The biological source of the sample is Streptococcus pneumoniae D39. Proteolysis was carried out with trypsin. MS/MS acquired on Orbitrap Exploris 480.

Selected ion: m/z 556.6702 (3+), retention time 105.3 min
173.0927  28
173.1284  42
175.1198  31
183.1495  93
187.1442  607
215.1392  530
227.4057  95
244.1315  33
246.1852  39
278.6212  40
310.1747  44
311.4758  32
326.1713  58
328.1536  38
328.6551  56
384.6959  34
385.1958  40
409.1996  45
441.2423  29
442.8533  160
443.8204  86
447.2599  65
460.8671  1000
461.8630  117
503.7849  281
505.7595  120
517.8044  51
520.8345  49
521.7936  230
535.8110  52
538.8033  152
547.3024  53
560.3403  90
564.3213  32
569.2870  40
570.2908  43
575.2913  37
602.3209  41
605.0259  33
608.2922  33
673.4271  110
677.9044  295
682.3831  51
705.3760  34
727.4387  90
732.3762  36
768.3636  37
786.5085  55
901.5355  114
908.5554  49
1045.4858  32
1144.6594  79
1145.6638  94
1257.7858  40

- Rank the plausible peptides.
  TLVPLDKDIIINSVK
How sure: confident

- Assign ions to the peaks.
  246.1852,y2
447.2599,y4
560.3403,y5
673.4271,y6
786.5085,y7
901.5355,y8
1144.6594,y10
677.9044,y12(2+)
727.4387,y13(2+)
215.1392,b2
564.3213,y10-NH3(2+)
187.1442,a2
326.1713,int(PLD)
682.3831,int(PLDKDI)
1145.6638,y10 M+1

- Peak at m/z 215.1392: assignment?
  The ion at m/z 215.1392 is b2, corresponding to the first 2 residues (TL), charge 1+.

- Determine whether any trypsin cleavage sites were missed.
  1, C-terminal to K7.

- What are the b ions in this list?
  b2.

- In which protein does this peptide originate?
  Acetoin dehydrogenase, E1 component, beta subunit, putative (SPD_1027, A0A0H2ZQ55), residues 240 to 254.